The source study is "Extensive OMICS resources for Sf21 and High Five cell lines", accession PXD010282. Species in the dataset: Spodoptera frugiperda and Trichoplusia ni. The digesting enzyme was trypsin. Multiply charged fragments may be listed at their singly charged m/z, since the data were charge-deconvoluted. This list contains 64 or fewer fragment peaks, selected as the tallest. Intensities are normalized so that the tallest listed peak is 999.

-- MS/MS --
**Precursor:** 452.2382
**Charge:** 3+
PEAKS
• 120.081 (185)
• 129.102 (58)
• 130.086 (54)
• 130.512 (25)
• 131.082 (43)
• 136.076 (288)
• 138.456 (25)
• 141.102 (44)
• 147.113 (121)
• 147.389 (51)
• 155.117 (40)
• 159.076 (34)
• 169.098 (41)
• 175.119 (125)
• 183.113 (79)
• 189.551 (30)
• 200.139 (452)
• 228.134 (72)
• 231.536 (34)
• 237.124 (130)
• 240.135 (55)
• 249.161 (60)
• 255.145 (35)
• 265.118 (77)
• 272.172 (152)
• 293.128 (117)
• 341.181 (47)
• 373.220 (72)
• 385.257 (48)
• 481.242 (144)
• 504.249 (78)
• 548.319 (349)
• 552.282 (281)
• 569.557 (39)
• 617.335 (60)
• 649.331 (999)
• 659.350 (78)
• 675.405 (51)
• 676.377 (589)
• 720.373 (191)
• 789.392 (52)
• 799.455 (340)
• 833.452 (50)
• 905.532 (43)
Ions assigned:
m/z 147.113: y1+ +K
m/z 481.242: y4+ +GNY
m/z 552.282: y5+ +A
m/z 649.331: y6+ +P
m/z 720.373: y7+ +A
m/z 833.452: y8+ +I
m/z 159.076: b2+ +GT
m/z 129.102: y1-H2O+
m/z 130.086: y1-NH3+
m/z 240.135: b3-H2O+
m/z 341.181: b4-H2O+
m/z 504.249: b5-H2O+
m/z 617.335: b6-H2O+
m/z 131.082: a2+
m/z 141.102: internal AP-CO
m/z 169.098: internal AP
m/z 237.124: internal TY-CO
m/z 265.118: internal TY
m/z 136.076: imm Y
Peptide call: GTVTYIAPAGNYK
Match confidence: high, 99%
Modified residues: none; Elemental formula: C62H95N15O19; Matched intensity: 47%; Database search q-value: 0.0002